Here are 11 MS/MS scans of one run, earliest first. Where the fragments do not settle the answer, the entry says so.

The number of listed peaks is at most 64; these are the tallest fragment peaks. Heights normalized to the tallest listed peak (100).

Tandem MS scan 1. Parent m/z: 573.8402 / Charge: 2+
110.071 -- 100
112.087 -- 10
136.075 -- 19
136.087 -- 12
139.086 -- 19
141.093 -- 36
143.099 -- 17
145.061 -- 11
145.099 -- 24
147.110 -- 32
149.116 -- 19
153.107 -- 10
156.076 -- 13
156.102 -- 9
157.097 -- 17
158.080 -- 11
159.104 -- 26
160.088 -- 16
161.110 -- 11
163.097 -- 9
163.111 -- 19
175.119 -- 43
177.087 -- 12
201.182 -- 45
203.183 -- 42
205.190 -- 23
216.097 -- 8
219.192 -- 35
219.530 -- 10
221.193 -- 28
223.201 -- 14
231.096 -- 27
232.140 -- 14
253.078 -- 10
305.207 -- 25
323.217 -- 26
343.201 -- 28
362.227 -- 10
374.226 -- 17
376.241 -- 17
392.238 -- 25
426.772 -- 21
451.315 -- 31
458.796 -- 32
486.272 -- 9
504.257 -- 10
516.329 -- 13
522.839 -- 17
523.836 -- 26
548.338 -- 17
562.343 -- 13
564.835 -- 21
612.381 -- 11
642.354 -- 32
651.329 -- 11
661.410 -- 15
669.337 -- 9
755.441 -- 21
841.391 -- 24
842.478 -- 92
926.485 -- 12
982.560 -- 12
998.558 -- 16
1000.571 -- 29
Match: [+304.2054]-SIGVVRPD
Confidence: 55%
Competing matches: n/a
Fragment ions: 231.096 is y2, 486.272 is y4, 642.354 is y6, 755.441 is y7, 392.238 is b1, 562.343 is b3, 661.410 is b4, 458.796 is b6(2+), 564.835 is precursor-18(2+), 112.087 is imm R-17

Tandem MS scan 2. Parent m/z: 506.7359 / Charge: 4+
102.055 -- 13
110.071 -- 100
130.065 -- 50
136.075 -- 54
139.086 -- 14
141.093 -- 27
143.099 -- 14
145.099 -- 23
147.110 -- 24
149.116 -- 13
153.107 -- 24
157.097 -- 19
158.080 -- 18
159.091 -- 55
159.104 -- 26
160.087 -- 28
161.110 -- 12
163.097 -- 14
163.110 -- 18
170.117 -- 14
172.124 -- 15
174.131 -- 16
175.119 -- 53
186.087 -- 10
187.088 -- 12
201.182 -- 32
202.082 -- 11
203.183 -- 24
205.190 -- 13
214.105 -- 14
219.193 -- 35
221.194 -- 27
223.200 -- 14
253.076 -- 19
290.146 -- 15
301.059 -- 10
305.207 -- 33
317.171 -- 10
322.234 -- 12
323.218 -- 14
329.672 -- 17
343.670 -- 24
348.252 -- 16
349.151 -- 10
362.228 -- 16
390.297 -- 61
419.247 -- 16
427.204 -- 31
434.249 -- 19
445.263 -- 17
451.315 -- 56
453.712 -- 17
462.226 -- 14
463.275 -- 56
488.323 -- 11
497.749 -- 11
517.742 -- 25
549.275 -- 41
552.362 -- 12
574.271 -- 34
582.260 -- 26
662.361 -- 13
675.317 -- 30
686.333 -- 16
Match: [+304.2054]-EDHYGQEWTFHDR
Confidence: 99%
Competing matches: n/a
Fragment ions: 175.119 is y1, 290.146 is y2, 427.204 is y3, 214.105 is y3(2+), 574.271 is y4, 675.317 is y5, 434.249 is b1, 549.275 is b2, 686.333 is b3, 343.670 is b3(2+), 453.712 is b5(2+), 517.742 is b6(2+), 582.260 is b7(2+), 349.151 is int. YGQ, 102.055 is imm E, 110.071 is imm H, 136.075 is imm Y, 159.091 is imm W

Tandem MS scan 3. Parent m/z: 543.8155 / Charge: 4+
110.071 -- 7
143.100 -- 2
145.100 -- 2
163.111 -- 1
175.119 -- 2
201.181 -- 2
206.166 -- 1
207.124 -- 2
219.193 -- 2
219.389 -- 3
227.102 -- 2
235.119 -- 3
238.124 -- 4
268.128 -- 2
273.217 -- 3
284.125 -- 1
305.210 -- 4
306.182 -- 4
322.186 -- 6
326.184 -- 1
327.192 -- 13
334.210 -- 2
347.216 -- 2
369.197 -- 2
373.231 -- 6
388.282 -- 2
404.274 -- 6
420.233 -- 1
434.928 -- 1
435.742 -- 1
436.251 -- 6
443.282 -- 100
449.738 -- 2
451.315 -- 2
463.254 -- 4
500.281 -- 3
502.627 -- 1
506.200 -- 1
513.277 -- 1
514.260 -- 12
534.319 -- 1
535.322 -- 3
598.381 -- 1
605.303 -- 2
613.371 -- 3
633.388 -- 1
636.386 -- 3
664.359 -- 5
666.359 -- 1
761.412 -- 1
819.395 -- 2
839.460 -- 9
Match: [+304.2054]-MVEPHK[+304.2054]PELPVER selected as M+3
Confidence: 99%
Competing matches: n/a
Fragment ions: 175.119 is y1, 500.281 is y4, 613.371 is y5, 839.460 is y7, 420.233 is y7(2+), 636.386 is y8(2+), 502.627 is y10(3+), 436.251 is b1, 535.322 is b2, 664.359 is b3, 761.412 is b4, 449.738 is b5(2+), 110.071 is imm H, 305.210 is whole tag

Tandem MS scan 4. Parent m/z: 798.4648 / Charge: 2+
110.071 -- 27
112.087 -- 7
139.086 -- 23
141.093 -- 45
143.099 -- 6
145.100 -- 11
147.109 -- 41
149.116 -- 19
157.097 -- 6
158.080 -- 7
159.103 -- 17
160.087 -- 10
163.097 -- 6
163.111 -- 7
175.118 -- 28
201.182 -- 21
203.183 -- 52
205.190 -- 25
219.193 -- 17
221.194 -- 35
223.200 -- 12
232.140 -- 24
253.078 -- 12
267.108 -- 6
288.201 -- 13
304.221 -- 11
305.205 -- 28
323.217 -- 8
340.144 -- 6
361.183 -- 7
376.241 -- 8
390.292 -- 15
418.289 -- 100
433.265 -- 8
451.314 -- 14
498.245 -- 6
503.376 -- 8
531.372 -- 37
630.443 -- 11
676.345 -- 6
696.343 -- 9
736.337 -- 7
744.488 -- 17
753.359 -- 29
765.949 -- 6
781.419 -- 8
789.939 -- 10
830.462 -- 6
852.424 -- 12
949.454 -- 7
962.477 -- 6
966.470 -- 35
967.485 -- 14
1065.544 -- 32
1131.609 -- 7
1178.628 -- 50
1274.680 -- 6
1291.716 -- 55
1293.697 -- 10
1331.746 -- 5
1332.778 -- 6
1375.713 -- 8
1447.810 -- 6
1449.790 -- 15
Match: [+304.2054]-LLVNVGPTHEGR
Confidence: 99%
Competing matches: n/a
Fragment ions: 175.118 is y1, 232.140 is y2, 361.183 is y3, 498.245 is y4, 696.343 is y6, 753.359 is y7, 852.424 is y8, 966.470 is y9, 1065.544 is y10, 1178.628 is y11, 418.289 is b1, 531.372 is b2, 630.443 is b3, 744.488 is b4, 736.337 is y7-17, 949.454 is y9-17, 503.376 is a2, 789.939 is precursor-17(2+), 157.097 is int. VG, 267.108 is int. HE, 110.071 is imm H, 112.087 is imm R-17

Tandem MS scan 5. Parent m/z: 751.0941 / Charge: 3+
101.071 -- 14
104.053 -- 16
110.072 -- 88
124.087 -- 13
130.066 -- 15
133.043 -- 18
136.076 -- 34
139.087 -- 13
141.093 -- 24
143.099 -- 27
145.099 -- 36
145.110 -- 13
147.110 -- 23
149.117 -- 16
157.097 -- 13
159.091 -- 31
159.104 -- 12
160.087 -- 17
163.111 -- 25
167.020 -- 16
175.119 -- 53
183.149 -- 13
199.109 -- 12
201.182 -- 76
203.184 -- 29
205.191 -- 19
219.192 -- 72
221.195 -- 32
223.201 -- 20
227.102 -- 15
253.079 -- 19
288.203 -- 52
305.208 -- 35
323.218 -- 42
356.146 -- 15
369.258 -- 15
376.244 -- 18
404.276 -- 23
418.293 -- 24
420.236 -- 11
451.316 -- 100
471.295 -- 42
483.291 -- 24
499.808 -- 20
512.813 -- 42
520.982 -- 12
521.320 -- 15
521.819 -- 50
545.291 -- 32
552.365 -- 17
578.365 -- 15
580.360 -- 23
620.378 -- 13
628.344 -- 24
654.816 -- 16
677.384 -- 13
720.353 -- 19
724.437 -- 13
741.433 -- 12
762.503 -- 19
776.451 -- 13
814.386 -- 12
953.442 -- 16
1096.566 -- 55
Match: [+304.2054]-RPVGVQTLPEELPQDLR
Confidence: 75%
Competing matches: n/a
Fragment ions: 175.119 is y1, 288.203 is y2, 628.344 is y5, 741.433 is y6, 1096.566 is y9, 471.295 is b6(2+), 521.819 is b7(2+), 578.365 is b8(2+), 512.813 is b7-18(2+), 356.146 is int. PEE, 101.071 is imm Q

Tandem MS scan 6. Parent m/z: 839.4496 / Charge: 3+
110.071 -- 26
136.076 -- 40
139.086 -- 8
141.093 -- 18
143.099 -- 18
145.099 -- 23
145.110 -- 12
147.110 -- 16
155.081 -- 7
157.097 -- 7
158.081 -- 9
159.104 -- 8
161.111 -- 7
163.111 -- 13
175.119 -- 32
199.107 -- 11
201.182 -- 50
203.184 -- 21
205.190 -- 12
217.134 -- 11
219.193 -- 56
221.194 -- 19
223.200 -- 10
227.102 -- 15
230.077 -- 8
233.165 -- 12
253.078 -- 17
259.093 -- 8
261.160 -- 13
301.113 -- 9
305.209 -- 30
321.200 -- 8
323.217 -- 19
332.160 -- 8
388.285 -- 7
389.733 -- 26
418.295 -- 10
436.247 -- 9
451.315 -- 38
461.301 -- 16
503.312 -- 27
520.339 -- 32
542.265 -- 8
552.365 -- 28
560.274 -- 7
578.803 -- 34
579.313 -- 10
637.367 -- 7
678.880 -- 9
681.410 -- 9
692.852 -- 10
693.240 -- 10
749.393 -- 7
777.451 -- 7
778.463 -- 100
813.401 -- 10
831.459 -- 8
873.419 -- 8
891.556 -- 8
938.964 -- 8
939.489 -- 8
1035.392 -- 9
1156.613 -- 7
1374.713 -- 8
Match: SK[+304.2054]PFSMDDLNDALPETK[+304.2054]
Confidence: 85%
Competing matches: n/a
Fragment ions: 451.315 is y1, 552.365 is y2, 681.410 is y3, 778.463 is y4, 389.733 is y4(2+), 891.556 is y5, 520.339 is b2, 813.401 is b12(2+), 503.312 is b2-17, 301.113 is int. NDA, 332.160 is int. PFS

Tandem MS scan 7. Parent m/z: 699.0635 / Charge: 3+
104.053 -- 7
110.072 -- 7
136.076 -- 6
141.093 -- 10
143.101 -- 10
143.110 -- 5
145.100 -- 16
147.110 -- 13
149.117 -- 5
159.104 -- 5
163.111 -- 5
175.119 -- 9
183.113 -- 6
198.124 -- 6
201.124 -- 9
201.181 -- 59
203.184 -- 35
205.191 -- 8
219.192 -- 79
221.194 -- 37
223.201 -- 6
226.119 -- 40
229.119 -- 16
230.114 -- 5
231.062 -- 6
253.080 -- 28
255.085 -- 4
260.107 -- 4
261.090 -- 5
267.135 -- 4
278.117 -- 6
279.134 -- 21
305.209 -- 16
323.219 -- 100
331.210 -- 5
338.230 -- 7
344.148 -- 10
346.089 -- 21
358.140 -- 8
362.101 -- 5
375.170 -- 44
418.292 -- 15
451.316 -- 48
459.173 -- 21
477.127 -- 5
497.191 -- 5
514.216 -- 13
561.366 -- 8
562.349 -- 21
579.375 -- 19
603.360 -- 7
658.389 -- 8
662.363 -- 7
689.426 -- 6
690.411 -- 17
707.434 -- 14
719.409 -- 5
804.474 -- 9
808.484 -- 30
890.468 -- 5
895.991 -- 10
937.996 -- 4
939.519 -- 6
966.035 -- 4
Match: [+304.2054]-LEDLDK[+304.2054]DVVEVGR
Confidence: 45%
Competing matches: n/a
Fragment ions: 175.119 is y1, 331.210 is y3, 658.389 is y6, 603.360 is y8(2+), 418.292 is b1, 662.363 is b3, 890.468 is b5, 719.409 is b7(2+)

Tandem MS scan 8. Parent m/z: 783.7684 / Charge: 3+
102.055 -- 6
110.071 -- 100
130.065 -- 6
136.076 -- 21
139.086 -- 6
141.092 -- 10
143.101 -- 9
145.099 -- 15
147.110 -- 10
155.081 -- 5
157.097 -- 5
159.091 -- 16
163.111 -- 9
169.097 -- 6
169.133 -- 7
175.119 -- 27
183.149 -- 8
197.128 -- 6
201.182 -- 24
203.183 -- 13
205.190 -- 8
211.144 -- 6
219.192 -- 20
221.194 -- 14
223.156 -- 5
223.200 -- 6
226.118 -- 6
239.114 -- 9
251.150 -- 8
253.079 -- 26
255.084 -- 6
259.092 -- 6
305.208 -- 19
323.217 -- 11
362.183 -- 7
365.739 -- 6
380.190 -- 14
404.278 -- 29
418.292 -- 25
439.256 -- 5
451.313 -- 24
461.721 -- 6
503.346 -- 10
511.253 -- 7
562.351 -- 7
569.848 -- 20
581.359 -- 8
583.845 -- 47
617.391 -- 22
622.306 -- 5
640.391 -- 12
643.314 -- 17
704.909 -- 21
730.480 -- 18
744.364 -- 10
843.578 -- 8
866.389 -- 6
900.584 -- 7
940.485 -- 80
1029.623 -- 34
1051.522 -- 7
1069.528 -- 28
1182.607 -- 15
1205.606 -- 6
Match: [+304.2054]-VVNILGEHLEPVTPAQGDR selected as M+1
Confidence: 99%
Competing matches: n/a
Fragment ions: 175.119 is y1, 643.314 is y6, 744.364 is y7, 940.485 is y9, 1069.528 is y10, 1182.607 is y11, 404.278 is b1, 503.346 is b2, 617.391 is b3, 730.480 is b4, 900.584 is b6, 1029.623 is b7, 583.845 is b8(2+), 640.391 is b9(2+), 704.909 is b10(2+), 1051.522 is y10-18, 169.097 is int. PA, 169.133 is int. PV-28, 197.128 is int. PV, 223.156 is int. HL-28, 251.150 is int. HL, 362.183 is int. EHL-18, 380.190 is int. EHL, 439.256 is int. LEPV, 102.055 is imm E, 110.071 is imm H

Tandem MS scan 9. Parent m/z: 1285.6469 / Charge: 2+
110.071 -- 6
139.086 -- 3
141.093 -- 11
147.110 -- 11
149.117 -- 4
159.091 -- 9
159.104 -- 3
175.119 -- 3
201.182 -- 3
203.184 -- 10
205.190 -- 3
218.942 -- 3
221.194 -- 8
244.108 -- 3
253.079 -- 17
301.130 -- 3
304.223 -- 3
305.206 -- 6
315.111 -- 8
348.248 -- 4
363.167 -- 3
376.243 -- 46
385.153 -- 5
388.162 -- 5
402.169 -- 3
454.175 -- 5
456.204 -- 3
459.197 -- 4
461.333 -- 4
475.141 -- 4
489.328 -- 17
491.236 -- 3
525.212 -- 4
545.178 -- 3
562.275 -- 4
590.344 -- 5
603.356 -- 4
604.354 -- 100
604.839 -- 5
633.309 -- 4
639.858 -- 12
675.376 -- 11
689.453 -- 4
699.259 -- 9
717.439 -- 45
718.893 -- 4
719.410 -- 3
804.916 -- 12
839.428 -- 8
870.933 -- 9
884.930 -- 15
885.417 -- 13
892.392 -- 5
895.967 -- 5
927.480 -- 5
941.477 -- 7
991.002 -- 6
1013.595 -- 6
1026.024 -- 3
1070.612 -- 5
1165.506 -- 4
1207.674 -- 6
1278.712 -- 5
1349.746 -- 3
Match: [+304.2054]-AIDIPAQGHAASGDC[+57.0215]IVSGWGAL
Confidence: 99%
Competing matches: n/a
Fragment ions: 376.243 is b1, 489.328 is b2, 604.354 is b3, 717.439 is b4, 1013.595 is b7, 1070.612 is b8, 1207.674 is b9, 1278.712 is b10, 1349.746 is b11, 675.376 is b11(2+), 718.893 is b12(2+), 804.916 is b14(2+), 884.930 is b15(2+), 941.477 is b16(2+), 991.002 is b17(2+), 1026.024 is b18-17(2+), 348.248 is a1, 461.333 is a2, 689.453 is a4, 244.108 is int. GW, 301.130 is int. GWG, 388.162 is int. SGWG, 491.236 is int. PAQGH, 562.275 is int. PAQGHA, 110.071 is imm H, 159.091 is imm W

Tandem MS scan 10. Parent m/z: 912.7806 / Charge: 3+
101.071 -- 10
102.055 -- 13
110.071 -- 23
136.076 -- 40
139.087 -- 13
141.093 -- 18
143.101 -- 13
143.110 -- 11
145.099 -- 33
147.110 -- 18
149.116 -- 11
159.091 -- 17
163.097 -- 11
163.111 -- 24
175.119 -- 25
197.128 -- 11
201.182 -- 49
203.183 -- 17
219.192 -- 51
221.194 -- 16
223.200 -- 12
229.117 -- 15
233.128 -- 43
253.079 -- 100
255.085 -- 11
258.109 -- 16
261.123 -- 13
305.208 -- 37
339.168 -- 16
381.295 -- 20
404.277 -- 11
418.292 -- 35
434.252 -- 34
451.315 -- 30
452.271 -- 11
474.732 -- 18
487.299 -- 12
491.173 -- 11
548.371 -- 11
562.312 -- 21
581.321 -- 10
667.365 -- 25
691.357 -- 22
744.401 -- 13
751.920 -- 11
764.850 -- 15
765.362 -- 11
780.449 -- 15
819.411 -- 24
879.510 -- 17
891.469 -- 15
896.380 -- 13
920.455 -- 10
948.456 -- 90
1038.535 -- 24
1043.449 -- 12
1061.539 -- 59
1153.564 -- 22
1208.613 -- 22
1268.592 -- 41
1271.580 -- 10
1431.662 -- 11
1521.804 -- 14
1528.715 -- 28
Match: [+304.2054]-EQEQELFPYN[+0.9840]DFFQEQIAR
Confidence: 99%
Competing matches: n/a
Fragment ions: 175.119 is y1, 487.299 is y4, 744.401 is y6, 891.469 is y7, 1038.535 is y8, 1153.564 is y9, 1268.592 is y10, 1431.662 is y11, 1528.715 is y12, 764.850 is y12(2+), 434.252 is b1, 562.312 is b2, 691.357 is b3, 819.411 is b4, 948.456 is b5, 1061.539 is b6, 1208.613 is b7, 101.071 is imm Q, 102.055 is imm E, 136.076 is imm Y

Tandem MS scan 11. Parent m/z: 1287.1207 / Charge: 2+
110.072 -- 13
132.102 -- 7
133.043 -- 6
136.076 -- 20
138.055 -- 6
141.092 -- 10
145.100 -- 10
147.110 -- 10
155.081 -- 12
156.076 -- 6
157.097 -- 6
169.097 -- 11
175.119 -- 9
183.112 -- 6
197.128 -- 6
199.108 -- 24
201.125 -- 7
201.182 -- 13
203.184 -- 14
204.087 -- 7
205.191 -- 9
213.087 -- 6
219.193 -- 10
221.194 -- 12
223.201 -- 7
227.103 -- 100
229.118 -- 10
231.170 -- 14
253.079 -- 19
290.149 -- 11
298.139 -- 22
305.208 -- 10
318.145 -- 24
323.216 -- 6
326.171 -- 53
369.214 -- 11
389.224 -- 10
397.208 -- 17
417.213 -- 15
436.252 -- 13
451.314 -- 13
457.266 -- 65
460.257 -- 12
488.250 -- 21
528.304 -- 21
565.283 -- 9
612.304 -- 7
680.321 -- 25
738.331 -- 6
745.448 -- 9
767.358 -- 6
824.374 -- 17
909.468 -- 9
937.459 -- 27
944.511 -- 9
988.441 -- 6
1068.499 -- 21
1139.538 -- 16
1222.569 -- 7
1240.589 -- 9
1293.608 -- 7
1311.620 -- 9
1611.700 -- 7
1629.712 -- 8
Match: [+304.2054]-MEDSGIMATAC[+57.0215]GTPGYVAPEVL
Confidence: 99%
Competing matches: n/a
Fragment ions: 132.102 is y1, 231.170 is y2, 457.266 is y4, 528.304 is y5, 944.511 is y9, 436.252 is b1, 680.321 is b3, 767.358 is b4, 824.374 is b5, 937.459 is b6, 1068.499 is b7, 1139.538 is b8, 1240.589 is b9, 1311.620 is b10, 1629.712 is b13, 1222.569 is b9-18, 1293.608 is b10-18, 1611.700 is b13-18, 909.468 is a6, 298.139 is int. APE, 318.145 is int. PGY, 326.171 is int. PEV, 397.208 is int. VAPE, 417.213 is int. IMAT, 488.250 is int. PGYVA, 133.043 is imm C(cam), 136.076 is imm Y

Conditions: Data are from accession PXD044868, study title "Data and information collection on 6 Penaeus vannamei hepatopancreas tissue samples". The sample was prepared from Penaeus vannamei. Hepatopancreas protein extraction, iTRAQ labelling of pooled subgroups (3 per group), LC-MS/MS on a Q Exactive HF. Proteins were cut into peptides with trypsin. Spectrometer: Q Exactive HF.